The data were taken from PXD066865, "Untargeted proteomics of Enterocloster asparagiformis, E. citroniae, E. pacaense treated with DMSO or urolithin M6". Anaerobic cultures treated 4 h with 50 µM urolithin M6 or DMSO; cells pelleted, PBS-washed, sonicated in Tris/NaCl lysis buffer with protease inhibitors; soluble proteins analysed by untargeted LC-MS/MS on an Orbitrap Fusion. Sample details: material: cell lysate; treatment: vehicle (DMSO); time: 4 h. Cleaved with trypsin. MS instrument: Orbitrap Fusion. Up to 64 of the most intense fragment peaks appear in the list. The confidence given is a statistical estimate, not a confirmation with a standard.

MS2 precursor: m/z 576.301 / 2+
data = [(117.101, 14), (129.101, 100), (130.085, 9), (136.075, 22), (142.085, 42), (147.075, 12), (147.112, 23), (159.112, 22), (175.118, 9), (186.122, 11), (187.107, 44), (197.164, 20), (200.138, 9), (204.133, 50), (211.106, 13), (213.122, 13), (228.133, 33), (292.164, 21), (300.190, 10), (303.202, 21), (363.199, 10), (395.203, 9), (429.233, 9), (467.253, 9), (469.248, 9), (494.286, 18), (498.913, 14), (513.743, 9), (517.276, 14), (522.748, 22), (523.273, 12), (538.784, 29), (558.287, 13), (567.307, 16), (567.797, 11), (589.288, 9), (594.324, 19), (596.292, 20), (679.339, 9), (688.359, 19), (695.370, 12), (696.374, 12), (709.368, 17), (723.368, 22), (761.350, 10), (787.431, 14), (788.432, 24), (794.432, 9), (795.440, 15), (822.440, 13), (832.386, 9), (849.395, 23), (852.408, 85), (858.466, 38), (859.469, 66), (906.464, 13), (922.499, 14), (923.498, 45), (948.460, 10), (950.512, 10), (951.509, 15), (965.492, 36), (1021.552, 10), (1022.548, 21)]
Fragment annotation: 147.11 = y1 +K, 204.13 = y2 +G, 303.20 = y3 +V, 594.32 = y6 +AGY, 723.37 = y7 +E, 852.41 = y8 +E, 965.49 = y9 +L, 300.19 = b2 +K[Carboxymethyl]L, 429.23 = b3 +E, 849.40 = b7, 948.46 = b8 +V, 129.10 = y1-H2O, 130.09 = y1-NH3, 186.12 = y2-H2O, 187.11 = y2-NH3, 159.11 = a1, 136.08 = imm(Y)
Suggested sequence: K[Carboxymethyl]LEEAGYVGK - 75%
Observed mass: 1150.587 Da